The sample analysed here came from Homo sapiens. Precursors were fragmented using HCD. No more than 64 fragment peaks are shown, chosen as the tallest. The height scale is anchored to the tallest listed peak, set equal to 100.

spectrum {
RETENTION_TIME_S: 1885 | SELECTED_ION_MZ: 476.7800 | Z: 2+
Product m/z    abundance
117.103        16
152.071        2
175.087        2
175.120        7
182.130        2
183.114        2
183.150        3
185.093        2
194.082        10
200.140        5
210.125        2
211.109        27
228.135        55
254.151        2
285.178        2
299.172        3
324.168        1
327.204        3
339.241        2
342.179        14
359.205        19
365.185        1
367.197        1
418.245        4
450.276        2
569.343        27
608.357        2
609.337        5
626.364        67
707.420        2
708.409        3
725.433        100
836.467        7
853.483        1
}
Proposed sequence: VQVGPLPSR
Chance of being right: 90%
Mass error: -4.9 ppm
Cleavages seen: 5 of 8
Organism: Homo sapiens
Measured neutral mass: 951.545 Da
Order not shown by the fragments: V1-Q2, P5-L6, P7-S8
Fragment ions:
175.120  y1+
185.093  internal PS
200.140  a2+
210.125  b2-H2O+
211.109  b2-NH3+
228.135  b2+
254.151  internal VGP
285.178  y5++
327.204  b3+
342.179  y3-NH3+
359.205  y3+
367.197  b4-NH3+
418.245  y8-H2O++
569.343  y5+
608.357  y6-H2O+
609.337  y6-NH3+
626.364  y6+
707.420  y7-H2O+
708.409  y7-NH3+
725.433  y7+
836.467  y8-NH3+